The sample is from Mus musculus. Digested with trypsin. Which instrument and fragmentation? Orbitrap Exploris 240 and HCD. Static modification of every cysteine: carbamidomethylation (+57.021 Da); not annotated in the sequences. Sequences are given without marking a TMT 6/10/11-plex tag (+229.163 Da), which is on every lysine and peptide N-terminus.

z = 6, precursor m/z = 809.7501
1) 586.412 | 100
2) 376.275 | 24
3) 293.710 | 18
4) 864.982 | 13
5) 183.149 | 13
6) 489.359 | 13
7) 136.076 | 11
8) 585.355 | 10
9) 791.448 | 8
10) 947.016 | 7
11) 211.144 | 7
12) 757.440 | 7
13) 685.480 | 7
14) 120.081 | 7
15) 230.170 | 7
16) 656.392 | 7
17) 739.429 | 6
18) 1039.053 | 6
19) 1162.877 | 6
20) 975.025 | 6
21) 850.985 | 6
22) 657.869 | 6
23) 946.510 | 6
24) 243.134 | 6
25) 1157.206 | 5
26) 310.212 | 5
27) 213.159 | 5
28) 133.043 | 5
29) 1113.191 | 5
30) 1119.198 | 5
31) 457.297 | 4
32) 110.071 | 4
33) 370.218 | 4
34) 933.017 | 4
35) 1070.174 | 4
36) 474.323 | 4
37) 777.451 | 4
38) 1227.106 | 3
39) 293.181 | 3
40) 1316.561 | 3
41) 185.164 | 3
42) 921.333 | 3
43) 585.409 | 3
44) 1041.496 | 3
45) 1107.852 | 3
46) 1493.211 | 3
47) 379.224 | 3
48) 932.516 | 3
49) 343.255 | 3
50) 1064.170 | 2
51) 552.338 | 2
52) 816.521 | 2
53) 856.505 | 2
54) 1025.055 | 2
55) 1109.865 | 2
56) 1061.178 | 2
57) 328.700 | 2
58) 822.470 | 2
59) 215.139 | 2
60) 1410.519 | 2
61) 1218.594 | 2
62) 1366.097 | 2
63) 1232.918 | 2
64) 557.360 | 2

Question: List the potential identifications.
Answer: LNQATVTSNRPGLFYGQCSEICGSNHSFMPIVLEMVPLK (near certain, 99%)

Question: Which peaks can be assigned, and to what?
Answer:
  586.412 y(3)
  376.275 y(1)
  293.710 y(3)++
  864.982 b(14)++
  183.149 internal-PI-CO
  489.359 y(2)
  136.076 imm Y
  585.355 b(3)
  791.448 b(13)++
  947.016 b(15)++ isotope
  211.144 internal-PI
  757.440 b(5)
  685.480 y(4)
  120.081 imm F
  230.170 whole tag
  656.392 b(4)
  739.429 b(5)-H2O
  1039.053 b(17)++
  1162.877 b(29)+++
  975.025 b(16)++
  657.869 b(10)++
  946.510 b(15)++
  243.134 internal-EI
  310.212 internal-PIV
  213.159 internal-IV
  133.043 imm C(cam)
  1119.198 b(28)+++
  457.297 b(2)
  110.071 imm H
  1070.174 b(27)+++
  1227.106 b(20)++
  185.164 internal-IV-CO
  343.255 b(1)
  552.338 internal-PIVLE
  816.521 y(5)
  856.505 b(6)
  215.139 internal-EI-CO
  1218.594 b(20)-NH3++
  1232.918 b(31)+++
  557.360 a(3)